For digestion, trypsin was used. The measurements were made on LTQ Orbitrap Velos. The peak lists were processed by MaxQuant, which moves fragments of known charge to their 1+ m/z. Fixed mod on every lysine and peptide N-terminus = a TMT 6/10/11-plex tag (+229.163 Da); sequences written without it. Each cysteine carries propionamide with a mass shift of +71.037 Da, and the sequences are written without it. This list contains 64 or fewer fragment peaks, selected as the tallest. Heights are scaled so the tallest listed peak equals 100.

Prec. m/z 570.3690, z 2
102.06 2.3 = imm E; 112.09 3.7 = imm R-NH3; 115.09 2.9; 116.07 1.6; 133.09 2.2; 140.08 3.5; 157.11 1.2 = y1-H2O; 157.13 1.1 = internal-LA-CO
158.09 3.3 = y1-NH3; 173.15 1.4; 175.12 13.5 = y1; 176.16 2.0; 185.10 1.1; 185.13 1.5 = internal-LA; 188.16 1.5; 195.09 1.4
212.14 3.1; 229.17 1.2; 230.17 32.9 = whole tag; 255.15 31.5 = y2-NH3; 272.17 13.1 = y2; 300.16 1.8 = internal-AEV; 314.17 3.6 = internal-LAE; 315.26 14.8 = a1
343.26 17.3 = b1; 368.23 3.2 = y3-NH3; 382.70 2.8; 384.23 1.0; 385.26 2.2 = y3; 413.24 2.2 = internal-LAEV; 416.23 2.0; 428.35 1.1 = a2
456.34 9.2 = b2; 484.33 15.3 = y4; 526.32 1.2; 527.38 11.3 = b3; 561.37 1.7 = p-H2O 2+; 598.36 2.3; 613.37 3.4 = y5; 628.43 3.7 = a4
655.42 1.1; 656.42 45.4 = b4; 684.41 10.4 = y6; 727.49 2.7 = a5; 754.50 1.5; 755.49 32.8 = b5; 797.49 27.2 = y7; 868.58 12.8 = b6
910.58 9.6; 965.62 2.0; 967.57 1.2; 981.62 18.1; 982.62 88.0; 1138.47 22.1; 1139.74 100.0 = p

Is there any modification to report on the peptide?
Negative.

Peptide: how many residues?
A total of 8 residues.

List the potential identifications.
  ILAEVLPR (0.99)

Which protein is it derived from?
Aldehyde dehydrogenase family 3 member B1 (Aldh3b1, Q80VQ0), residues 149 to 156.

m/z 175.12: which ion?
You are looking at y1 at m/z 175.12, which corresponds to the last residue (R), charge 1+.

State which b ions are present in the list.
b1, b2, b3, b4, b5 and b6.

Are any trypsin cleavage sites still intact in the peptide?
None.